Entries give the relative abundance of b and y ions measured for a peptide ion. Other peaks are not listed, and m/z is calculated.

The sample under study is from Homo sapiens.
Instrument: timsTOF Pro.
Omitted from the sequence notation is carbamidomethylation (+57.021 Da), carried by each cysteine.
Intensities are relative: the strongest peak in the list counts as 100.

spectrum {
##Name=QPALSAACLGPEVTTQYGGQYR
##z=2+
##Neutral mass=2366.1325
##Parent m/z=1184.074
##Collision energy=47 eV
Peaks
297.156 : 44 "b3"
338.182 : 49 "y2"
523.262 : 6 "y4"
568.309 : 68 "b6"
580.284 : 49 "y5"
639.346 : 34 "b7"
743.347 : 52 "y6"
799.377 : 13 "b8"
871.406 : 47 "y7"
912.461 : 43 "b9"
969.482 : 100 "b10"
972.453 : 13 "y8"
1073.501 : 30 "y9"
}

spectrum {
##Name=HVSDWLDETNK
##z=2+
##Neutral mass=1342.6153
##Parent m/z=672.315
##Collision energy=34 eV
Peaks
439.194 : 73 "b4"
491.246 : 64 "y4"
606.273 : 41 "y5"
625.273 : 47 "b5"
719.357 : 65 "y6"
1020.463 : 100 "y8"
1107.495 : 79 "y9"
1197.517 : 94 "b10"
1206.564 : 43 "y10"
}

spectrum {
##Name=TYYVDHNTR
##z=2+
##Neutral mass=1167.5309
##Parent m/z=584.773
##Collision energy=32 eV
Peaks
642.277 : 76 "b5"
642.295 : 100 "y5"
741.364 : 75 "y6"
904.427 : 75 "y7"
1067.490 : 66 "y8"
}